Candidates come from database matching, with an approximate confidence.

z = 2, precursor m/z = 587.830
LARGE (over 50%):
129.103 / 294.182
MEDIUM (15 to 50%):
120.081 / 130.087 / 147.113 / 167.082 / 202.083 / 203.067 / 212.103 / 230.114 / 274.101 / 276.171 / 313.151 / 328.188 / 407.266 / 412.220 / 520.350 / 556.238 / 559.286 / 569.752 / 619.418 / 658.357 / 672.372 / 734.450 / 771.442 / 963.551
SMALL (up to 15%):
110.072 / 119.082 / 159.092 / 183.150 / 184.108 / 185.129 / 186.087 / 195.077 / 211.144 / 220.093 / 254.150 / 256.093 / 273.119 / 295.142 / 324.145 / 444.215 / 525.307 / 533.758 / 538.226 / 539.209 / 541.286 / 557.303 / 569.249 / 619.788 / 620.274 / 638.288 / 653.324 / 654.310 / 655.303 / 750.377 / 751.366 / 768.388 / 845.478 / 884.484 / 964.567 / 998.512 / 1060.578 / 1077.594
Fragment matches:
147.113,y(1) +K
294.182,y(2) +F
407.266,y(3) +I
520.350,y(4) +L
619.418,y(5) +V
734.450,y(6) +D
963.551,y(8) +TQ
1077.594,y(9) +N
212.103,b(2) +PN
313.151,b(3) +T
556.238,b(5) +QD
655.303,b(6) +V
768.388,b(7) +L
129.103,y(1)-H2O
130.087,y(1)-NH3
276.171,y(2)-H2O
845.478,y(7)-NH3
1060.578,y(9)-NH3
195.077,b(2)-NH3
295.142,b(3)-H2O
538.226,b(5)-H2O
539.209,b(5)-NH3
750.377,b(7)-H2O
751.366,b(7)-NH3
184.108,a(2)
230.114,internal TQ
328.188,internal DVL
120.081,immonium F
Top hit: PNTQDVLIFK
Chance of being right: 90%
Modifications: none
Molecular formula: C54H87N13O16
Calculated monoisotopic mass: 1173.6394 Da
Backbone bonds with an ion: 9 of 9
From protein: N-acetylgalactosamine kinase (GALK2, Q01415)
Location: 318-327
Organism: Homo sapiens
Precursor neutral mass: 1173.645 Da
Residues the ladder does not order: none

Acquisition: organism=Homo sapiens. Frag. method: HCD.